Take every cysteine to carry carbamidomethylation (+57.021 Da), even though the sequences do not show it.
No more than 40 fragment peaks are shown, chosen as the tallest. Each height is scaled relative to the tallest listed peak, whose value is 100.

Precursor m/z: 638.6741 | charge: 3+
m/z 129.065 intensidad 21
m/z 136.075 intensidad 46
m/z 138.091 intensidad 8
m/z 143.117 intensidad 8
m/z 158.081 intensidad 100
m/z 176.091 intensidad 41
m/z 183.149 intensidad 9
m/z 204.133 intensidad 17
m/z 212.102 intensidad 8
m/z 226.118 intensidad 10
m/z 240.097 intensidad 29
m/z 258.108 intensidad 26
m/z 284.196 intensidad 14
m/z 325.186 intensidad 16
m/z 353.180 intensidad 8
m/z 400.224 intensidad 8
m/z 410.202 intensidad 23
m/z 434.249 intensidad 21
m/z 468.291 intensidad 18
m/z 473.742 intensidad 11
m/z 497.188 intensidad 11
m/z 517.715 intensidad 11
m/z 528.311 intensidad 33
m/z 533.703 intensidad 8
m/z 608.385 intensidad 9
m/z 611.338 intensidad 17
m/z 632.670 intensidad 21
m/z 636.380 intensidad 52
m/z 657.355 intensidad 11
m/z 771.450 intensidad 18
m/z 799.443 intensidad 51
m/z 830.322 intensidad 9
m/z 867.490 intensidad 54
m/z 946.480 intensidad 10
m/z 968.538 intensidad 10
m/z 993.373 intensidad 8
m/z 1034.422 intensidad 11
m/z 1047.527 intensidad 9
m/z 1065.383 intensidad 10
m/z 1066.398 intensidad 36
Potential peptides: {"RPTLPAYM(ox)TPIEPQVGK": "99%"}
Modified residues: oxidation on M8; Formula: C86H140N22O25S; Mass error: -4.0 ppm; Intensity explained: 51%; Bonds covered: 8 of 16; Neutral mass: 1913.000 Da
Peak identities: imm Y = 136.075 | y2 = 204.133 | int(PQ) = 226.118 | int(PQV) = 325.186 | b7^2 = 400.224 | y8^2 = 434.249 | b4 = 468.291 | b8^2 = 473.742 | y5 = 528.311 | a6 = 608.385 | prec-H2O^3 = 632.670 | b6 = 636.380 | y6 = 657.355 | a7 = 771.450 | b7 = 799.443 | y8 = 867.490 | b8 = 946.480 | y9 = 968.538 | b9 = 1047.527

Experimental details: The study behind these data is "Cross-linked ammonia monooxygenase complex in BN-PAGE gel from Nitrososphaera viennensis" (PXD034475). Sample species: Nitrososphaera viennensis EN76. Experimental condition: strain: EN76; material: membrane protein complex (ammonia monooxygenase band); treatment: DSSO cross-linking; medium: freshwater medium with ammonium chloride and pyruvate, continuous culture; extract: DDM membrane extract, BN-PAGE band 7. Proteolytic enzyme: trypsin. Mass spectrometer: Q Exactive HF. Fragmentation method: HCD.